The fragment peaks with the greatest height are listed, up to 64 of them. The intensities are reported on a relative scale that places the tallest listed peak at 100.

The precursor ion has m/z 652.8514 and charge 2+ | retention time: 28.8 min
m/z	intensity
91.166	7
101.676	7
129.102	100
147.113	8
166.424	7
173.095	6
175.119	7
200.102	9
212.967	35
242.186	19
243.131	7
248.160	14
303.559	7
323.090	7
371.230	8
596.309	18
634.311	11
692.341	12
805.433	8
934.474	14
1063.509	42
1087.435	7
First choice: LKEELSEVETK
Posterior probability: 0.99
Alternative assignments: none found
Modifications: none
Formula: C56H97N13O22
Calculated mass: 1303.6871 Da
Share of listed intensity explained: 68%
Cleavages seen: 7 of 10
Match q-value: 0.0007
Source protein: Early endosome antigen 1 (EEA1, A0AAA9T7M1)
Organism: Bos taurus
Precursor neutral mass: 1303.688 Da
Order taken from the database: S6-E9
Annotated peaks: y1-H2O 129.102 | y9 1063.509 | b2 242.186 | y10^2 596.309 | y2 248.160 | y8 934.474 | y6 692.341 | b3 371.230 | y7 805.433 | y1 147.113

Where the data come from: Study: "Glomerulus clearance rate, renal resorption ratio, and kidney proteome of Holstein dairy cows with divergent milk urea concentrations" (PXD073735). Species: Bos taurus. Conditions of this sample: strain: German Holstein; material: kidney cortex and medulla; medium: total mixed ration, 15% crude protein. Enzyme used for proteolysis: trypsin. Spectrometer: Q Exactive HF.